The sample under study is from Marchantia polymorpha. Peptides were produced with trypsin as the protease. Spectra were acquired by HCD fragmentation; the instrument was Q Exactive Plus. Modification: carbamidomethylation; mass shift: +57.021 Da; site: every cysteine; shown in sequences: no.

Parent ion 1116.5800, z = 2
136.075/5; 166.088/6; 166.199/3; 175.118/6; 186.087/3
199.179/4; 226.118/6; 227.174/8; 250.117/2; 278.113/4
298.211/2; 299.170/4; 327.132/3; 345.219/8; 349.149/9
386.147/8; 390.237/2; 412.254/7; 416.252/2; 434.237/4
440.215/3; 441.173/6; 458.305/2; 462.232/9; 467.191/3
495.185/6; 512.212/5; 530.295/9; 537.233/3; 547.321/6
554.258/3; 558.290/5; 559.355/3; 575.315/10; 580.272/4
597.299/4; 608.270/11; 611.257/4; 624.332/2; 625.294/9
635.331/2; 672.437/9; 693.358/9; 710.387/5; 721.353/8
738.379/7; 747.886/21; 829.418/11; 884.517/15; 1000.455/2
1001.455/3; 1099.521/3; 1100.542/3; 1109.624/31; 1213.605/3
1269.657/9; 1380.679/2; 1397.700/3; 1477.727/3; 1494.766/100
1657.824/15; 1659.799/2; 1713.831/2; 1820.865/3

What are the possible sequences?
ILANYYPQCPQPDLTLGLR (near certain)

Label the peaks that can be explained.
175.12 -> y1 +R, 345.22 -> y3 +GL, 458.31 -> y4 +L, 559.36 -> y5 +T, 672.44 -> y6 +L, 884.52 -> y8 +PD, 1109.62 -> y10 +PQ, 1269.66 -> y11 +C, 635.33 -> y11^2+, 1397.70 -> y12 +Q, 1494.77 -> y13 +P, 747.89 -> y13^2+, 1657.82 -> y14 +Y, 829.42 -> y14^2+, 227.17 -> b2 +IL, 298.21 -> b3 +A, 412.25 -> b4 +N, 575.32 -> b5 +Y, 738.38 -> b6 +Y, 1380.68 -> y12-17, 1477.73 -> y13-17, 558.29 -> b5-17, 721.35 -> b6-17, 199.18 -> a2, 547.32 -> a5, 710.39 -> a6, 186.09 -> internal AN, 226.12 -> internal PQ, 250.12 -> internal NY-28, 278.11 -> internal NY, 299.17 -> internal LAN, 327.13 -> internal YY, 349.15 -> internal ANY, 386.15 -> internal PQC, 441.17 -> internal NYY, 462.23 -> internal LANY, 512.21 -> internal ANYY, 611.26 -> internal PQCPQ, 136.08 -> immonium Y

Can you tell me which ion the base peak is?
The ion observed at m/z 1494.766 is y13. It represents the last 13 residues (PQCPQPDLTLGLR), charge 1+.